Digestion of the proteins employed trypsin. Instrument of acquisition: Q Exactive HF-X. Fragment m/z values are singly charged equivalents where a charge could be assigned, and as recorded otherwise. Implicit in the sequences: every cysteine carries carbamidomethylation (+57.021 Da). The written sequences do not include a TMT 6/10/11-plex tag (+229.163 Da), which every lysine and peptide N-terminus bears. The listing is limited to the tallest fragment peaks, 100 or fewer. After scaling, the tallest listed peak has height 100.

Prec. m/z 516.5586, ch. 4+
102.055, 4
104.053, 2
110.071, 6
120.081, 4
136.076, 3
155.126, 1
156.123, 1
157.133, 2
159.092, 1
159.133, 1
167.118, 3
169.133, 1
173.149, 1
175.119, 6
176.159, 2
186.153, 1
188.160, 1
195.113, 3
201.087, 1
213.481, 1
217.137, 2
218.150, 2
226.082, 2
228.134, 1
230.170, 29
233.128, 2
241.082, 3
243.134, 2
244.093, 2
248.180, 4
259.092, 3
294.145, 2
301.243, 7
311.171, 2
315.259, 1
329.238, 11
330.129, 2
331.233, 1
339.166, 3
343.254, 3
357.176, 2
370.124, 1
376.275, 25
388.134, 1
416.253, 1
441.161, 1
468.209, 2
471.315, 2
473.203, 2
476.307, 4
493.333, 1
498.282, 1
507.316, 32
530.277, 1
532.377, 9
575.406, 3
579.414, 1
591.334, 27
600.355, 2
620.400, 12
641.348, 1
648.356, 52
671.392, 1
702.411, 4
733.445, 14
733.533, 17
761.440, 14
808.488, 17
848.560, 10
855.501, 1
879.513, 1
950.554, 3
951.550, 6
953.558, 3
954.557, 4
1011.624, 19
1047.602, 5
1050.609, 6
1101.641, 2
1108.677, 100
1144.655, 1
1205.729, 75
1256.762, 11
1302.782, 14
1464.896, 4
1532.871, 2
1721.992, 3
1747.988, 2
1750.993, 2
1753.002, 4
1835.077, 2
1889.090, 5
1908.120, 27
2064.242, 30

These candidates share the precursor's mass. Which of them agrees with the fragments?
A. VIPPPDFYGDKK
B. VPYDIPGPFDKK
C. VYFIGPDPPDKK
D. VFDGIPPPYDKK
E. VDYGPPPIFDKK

Best fit: D
b and y ions matched in the spectrum: 4 for A, 5 for B, 4 for C, 12 for D and 4 for E.

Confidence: secure
Fragment ions: F immonium 120.081 | Y immonium 136.076 | internal PP-CO 167.118 | internal PP 195.113 | whole tag 230.170 | a1 301.243 | b1 329.238 | y1 376.275 | internal PPYD 473.203 | b2 476.307 | b3 591.334 | b4 648.356 | a5 733.445 | y2 733.533 | b5 761.440 | y3 848.560 | y4 1011.624 | y5 1108.677 | y6 1205.729 | y7 1302.782